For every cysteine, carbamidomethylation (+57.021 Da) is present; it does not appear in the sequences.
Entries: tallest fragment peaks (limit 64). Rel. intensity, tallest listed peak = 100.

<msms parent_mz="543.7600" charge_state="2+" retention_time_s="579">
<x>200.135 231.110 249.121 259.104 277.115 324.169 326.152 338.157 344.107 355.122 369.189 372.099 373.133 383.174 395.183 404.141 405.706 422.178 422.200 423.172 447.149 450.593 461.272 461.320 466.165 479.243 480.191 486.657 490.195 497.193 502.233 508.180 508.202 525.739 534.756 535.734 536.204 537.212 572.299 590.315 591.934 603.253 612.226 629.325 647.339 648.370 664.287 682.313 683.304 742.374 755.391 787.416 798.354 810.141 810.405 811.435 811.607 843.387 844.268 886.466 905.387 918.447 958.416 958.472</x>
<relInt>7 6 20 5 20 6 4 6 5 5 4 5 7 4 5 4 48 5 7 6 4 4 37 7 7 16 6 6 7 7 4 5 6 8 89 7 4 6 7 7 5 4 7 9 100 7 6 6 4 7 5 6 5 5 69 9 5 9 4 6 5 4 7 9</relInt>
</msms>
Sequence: EFYGEDAKK 99%
Molecular formula: C49H71N11O17
Matched intensity: 62%
From protein: Aldehyde dehydrogenase, dimeric NADP-preferring (ALDH3A1, P30838)
Residues: 270-278
Measured neutral mass: 1085.505 Da
Residues whose order the peaks leave open: D6-K9
Ion assignments:
  461.272 y4
  590.315 y5
  647.339 y6
  324.169 y6++
  810.405 y7
  405.706 y7++
  479.243 y8++
  277.115 b2
  497.193 b4
  572.299 y5-H2O
  629.325 y6-H2O
  259.104 b2-H2O
  422.178 b3-H2O
  249.121 a2
  534.756 precursor-H2O++
  373.133 GEDA internal

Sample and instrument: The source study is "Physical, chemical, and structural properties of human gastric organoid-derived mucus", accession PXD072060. The study's record names Homo sapiens and Sus scrofa domesticus. The sample was digested using trypsin. The instrument in this experiment was Bruker Daltonics timsTOF series.